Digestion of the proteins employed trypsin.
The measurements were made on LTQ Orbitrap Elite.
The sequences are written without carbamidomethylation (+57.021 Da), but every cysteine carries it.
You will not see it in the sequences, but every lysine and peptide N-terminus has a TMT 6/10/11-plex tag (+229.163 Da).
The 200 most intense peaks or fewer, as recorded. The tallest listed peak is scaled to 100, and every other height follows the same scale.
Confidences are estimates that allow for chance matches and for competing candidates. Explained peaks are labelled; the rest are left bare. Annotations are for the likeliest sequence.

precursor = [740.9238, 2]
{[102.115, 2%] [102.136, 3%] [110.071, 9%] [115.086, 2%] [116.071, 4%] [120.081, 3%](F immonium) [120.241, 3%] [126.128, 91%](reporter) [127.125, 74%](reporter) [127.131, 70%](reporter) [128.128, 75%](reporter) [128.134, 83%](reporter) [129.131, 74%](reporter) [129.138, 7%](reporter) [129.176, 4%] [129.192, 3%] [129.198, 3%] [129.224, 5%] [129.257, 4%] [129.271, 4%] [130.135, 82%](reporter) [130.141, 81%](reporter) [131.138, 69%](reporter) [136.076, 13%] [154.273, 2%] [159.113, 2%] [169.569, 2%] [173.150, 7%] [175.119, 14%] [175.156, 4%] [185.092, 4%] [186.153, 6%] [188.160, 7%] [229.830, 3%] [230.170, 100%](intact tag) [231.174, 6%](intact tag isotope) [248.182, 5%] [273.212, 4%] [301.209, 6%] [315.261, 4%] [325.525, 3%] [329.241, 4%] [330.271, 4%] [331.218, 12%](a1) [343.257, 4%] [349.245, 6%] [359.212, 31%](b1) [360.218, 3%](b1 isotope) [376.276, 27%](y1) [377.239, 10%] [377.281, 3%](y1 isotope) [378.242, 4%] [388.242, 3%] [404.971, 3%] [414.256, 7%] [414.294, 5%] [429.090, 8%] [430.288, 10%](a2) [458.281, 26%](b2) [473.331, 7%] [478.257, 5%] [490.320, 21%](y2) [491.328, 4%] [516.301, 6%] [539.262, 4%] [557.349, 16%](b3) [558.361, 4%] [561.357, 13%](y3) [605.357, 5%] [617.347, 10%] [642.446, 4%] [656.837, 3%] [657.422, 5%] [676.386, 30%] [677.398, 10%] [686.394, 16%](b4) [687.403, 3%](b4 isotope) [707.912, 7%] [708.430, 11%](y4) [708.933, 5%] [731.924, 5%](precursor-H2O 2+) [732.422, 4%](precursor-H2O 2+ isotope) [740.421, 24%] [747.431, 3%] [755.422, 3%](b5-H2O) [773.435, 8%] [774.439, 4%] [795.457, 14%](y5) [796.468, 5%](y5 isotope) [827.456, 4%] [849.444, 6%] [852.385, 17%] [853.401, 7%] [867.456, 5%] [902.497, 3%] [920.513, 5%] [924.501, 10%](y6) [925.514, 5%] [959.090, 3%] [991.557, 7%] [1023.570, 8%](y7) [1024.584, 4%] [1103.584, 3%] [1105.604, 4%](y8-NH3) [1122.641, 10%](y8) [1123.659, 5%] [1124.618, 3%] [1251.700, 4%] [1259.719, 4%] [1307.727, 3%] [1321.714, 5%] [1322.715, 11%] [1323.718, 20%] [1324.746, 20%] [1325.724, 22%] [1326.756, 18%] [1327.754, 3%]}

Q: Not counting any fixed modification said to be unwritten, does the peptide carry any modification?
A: None to report.

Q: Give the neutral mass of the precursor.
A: Applying (m/z − 1.00728) × 2 yields 1479.833 Da.

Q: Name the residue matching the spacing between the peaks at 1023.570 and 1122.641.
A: Observed difference: 99.071. Matching residue: valine (V). Residue mass: 99.068.

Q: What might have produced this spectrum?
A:
#1 EVVESFANK, 0.99

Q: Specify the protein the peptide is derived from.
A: E3 SUMO-protein ligase RanBP2 (Ranbp2, A0A8I5YC36), residues 371 to 379; number of other genes with the same peptide: 1.

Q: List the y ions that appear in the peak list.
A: y1, y2, y3, y4, y5, y6, y7 and y8.